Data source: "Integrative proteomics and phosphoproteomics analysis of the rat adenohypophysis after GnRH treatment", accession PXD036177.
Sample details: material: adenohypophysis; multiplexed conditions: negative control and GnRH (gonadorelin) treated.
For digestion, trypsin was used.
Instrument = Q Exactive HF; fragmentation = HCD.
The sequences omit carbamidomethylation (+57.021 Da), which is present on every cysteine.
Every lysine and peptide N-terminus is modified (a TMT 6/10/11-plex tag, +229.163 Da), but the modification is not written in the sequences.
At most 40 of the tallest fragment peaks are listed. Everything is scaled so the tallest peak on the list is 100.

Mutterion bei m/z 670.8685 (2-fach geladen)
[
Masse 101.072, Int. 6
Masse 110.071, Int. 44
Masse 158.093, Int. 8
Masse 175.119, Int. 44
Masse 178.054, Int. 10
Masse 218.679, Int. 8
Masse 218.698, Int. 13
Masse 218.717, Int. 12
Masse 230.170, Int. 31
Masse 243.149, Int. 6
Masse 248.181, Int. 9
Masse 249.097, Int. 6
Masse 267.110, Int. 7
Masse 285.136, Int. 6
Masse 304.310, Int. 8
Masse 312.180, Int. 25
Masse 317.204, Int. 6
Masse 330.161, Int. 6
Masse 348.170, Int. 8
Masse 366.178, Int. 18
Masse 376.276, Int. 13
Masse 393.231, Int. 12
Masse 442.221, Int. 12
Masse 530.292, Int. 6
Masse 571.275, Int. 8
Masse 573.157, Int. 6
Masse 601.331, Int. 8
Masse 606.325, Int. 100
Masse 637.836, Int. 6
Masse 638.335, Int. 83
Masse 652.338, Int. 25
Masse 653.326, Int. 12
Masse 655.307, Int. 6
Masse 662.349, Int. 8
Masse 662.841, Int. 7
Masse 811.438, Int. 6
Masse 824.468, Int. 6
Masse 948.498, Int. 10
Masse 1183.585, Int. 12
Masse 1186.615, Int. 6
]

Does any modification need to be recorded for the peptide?
None to report.

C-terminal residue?
Arginine, written R.

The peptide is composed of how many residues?
9 amino acid residues.

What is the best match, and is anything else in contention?
YHAVISEHR
Posterior probability: 0.98

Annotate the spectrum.
110.071 immonium H
158.093 y1-NH3
175.119 y1
230.170 intact tag
312.180 y2
393.231 b1
530.292 b2
601.331 b3
662.349 precursor-NH3²⁺
811.438 y7
948.498 y8